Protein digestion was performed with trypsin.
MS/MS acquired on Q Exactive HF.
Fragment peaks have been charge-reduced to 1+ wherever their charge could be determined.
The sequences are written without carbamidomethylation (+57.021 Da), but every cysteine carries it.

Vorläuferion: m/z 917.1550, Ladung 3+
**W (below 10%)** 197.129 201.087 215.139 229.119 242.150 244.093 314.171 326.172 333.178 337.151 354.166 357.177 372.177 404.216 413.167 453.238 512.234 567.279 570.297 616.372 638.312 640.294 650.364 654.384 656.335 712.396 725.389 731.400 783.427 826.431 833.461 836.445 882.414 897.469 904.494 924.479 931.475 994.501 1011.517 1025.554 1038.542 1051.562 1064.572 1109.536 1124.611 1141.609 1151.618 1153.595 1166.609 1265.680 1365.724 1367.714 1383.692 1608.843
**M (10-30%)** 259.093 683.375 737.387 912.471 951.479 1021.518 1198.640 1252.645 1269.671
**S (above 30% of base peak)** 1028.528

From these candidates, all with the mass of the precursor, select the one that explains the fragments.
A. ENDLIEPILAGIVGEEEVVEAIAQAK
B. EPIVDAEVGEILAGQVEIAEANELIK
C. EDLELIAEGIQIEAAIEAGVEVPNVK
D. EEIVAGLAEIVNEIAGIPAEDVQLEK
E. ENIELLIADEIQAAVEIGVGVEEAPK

Select D (EEIVAGLAEIVNEIAGIPAEDVQLEK). Looking at matched b and y ions, we get 2 for A, 2 for B, 0 for C, 16 for D and 4 for E.

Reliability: very strong, 99%
Ions assigned:
* 1028.528 = y9
* 1198.640 = y11
* 912.471 = b9
* 259.093 = b2
* 1269.671 = y12
* 683.375 = y13-NH3++
* 1252.645 = y12-NH3
* 1025.554 = b10
* 1367.714 = b13
* 783.427 = b8
* 372.177 = b3
* 244.093 = internal-NE
* 640.294 = internal-PAEDVQ
* 1141.609 = y10
* 931.475 = y8
* 1124.611 = b11
* 712.396 = b7
* 354.166 = b3-H2O
* 616.372 = y5
* 1365.724 = y13-NH3
* 242.150 = internal-QL
* 1011.517 = y9-NH3
* 413.167 = internal-PAED
* 1608.843 = b16
* 201.087 = internal-AE
* 512.234 = internal-PAEDV
* 453.238 = b4-H2O
* 731.400 = y6
* 357.177 = internal-NEI
* 314.171 = internal-LAE